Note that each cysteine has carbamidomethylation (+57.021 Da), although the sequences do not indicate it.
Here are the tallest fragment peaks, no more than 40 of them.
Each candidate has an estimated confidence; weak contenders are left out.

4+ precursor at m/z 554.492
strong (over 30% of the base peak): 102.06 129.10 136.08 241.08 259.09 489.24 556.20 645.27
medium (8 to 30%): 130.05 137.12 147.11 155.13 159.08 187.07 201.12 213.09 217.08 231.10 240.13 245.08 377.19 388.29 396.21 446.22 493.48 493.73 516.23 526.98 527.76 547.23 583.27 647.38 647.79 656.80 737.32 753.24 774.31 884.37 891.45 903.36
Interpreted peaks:
147.11: y(1) +K
388.29: y(3) +LK
647.38: y(6) +GSN[Deamidated]
446.22: y(8)++ +DE
527.76: y(9)++ +Y
656.80: y(11)++ +EE
516.23: b(4)
645.27: b(5) +E
774.31: b(6) +E
903.36: b(7) +E
129.10: y(1)-H2O
583.27: y(10)-H2O++
647.79: y(11)-H2O++
240.13: b(2)-H2O
102.06: E immonium
136.08: Y immonium
Proposed peptide: KEEEEEEEEYDEGSN[Deamidated]LKK [confident]
PTMs: deamidation on N15; Chemical formula: C91H139N21O43; Bonds covered: 9 of 17; Measured neutral mass: 2213.939 Da

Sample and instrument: The sample was taken from Homo sapiens. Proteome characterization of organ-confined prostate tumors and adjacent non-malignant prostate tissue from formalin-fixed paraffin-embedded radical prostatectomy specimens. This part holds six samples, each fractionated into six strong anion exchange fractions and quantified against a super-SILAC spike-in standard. Conditions of this sample: material: prostate tissue, FFPE radical prostatectomy; extract: whole cell protein extract, FASP digest; method: super-SILAC spike-in, SAX fractionation, Q Exactive. Proteolysis: trypsin. Ions fragmented via HCD.